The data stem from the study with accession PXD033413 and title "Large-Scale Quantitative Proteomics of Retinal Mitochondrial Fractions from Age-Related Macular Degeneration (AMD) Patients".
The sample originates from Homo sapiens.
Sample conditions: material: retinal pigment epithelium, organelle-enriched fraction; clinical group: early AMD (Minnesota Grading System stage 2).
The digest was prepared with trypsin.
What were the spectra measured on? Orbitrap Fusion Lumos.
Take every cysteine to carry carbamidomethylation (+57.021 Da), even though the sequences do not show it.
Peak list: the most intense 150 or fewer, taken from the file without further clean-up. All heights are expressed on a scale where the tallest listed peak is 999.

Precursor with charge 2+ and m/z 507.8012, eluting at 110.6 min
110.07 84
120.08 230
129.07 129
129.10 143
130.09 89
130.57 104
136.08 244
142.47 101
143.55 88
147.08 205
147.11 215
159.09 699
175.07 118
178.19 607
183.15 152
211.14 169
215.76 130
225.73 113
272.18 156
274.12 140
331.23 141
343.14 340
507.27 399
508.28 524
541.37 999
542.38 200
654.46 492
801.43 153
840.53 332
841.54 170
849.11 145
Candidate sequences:
1) SSWLPLLAK	99%
Modified residues: none; Chemical formula: C49H79N11O12; Calculated mass: 1013.5910 Da; Share of listed intensity explained: 59%; Cleavages seen: 5 of 8; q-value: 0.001; Measured neutral mass: 1013.588 Da; Order taken from the database: P5-L6, L7-A8
Matched peaks:
ion	m/z
y1	147.11
y3	331.23
y5	541.37
y6	654.46
y7	840.53
b2	175.07
y1-H2O	129.10
y1-NH3	130.09
b3-H2O	343.14
a2	147.08
int LP-CO	183.15
int LP	211.14
int SW	274.12
W immonium	159.09
y5 M+1	542.38
y7 M+1	841.54